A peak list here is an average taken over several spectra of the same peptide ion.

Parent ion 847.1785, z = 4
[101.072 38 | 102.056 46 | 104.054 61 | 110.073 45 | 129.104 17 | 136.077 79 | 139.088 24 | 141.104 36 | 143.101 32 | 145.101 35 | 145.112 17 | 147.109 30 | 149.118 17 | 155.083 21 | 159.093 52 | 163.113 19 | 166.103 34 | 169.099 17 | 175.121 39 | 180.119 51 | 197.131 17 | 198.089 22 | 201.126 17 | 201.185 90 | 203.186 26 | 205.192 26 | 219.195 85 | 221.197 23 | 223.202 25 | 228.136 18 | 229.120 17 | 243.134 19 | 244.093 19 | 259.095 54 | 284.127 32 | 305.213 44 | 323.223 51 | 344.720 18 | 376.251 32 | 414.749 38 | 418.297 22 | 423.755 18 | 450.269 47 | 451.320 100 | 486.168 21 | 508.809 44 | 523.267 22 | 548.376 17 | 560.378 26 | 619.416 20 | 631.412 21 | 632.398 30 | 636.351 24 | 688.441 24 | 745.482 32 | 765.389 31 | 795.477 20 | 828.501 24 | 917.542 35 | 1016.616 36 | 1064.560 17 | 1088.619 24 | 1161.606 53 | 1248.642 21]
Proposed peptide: [iTRAQ8plex]-AIAAGASAVM[Oxidation]VGSMLAGTEESPGEIELYQGR
Certainty: tentative, 50%
Next best: [iTRAQ8plex]-AIAAGASAVMVGSM[Oxidation]LAGTEESPGEIELYQGR (tentative, 40%)
Too few site-determining ions to place the modification firmly.
Protein match: Inosine-5'-monophosphate dehydrogenase (guaB, P0ADG7); Position in protein: 350-380; Species: Escherichia coli
Matched peaks (best match):
101.072  immonium Q
102.056  immonium E
104.054  immonium M
136.077  immonium Y
175.121  y1
284.127  internal-PGE
305.213  intact tag
376.251  b1
523.267  y4
560.378  b3
631.412  b4
636.351  y5
688.441  b5
765.389  y6
828.501  b7-18
917.542  b8
1016.616  b9
1064.560  y9
1161.606  y10
1248.642  y11

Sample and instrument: The sample was prepared from Escherichia coli. Fragmented by HCD.